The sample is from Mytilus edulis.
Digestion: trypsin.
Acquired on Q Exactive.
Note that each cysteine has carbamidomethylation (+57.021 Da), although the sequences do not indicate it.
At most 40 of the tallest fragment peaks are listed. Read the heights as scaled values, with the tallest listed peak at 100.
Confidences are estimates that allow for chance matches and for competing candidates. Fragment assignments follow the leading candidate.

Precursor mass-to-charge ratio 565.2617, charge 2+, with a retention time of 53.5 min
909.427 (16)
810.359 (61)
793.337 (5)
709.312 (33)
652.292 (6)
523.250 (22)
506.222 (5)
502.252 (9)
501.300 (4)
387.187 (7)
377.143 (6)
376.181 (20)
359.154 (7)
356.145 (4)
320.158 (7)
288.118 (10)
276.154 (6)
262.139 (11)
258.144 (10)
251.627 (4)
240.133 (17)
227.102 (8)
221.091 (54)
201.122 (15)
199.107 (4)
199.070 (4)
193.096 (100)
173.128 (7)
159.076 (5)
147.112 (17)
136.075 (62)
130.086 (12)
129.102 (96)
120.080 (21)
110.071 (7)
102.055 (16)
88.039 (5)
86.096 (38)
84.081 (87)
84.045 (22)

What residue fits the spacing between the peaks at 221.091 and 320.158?
Here the gap is 99.067, a match for valine (V) with its residue mass of 99.068.

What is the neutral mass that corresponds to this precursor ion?
1128.509 Da. Working: subtract the proton mass 1.00728 from the m/z, then multiply by 2.

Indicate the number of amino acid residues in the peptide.
Residues: 10.

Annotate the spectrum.
147.112 y1 +K; 262.139 y2 +D; 376.181 y3 +N; 523.250 y4 +F; 652.292 y5 +E; 709.312 y6 +G; 810.359 y7 +T; 909.427 y8 +V; 221.091 b2 +GY; 320.158 b3 +V; 129.102 y1-18; 130.086 y1-17; 359.154 y3-17; 506.222 y4-17; 793.337 y7-17; 193.096 a2; 159.076 int(TG); 173.128 int(VT-28); 201.122 int(VT); 240.133 int(VTG-18); 258.144 int(VTG); 288.118 int(TGE); 377.143 int(FND); 387.187 int(VTGE); 84.045 Imm-E-18; 84.081 Imm-K-17; 88.039 Imm-D; 102.055 Imm-E; 120.080 Imm-F; 136.075 Imm-Y

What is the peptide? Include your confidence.
GYVTGEFNDK
Estimated confidence: 99%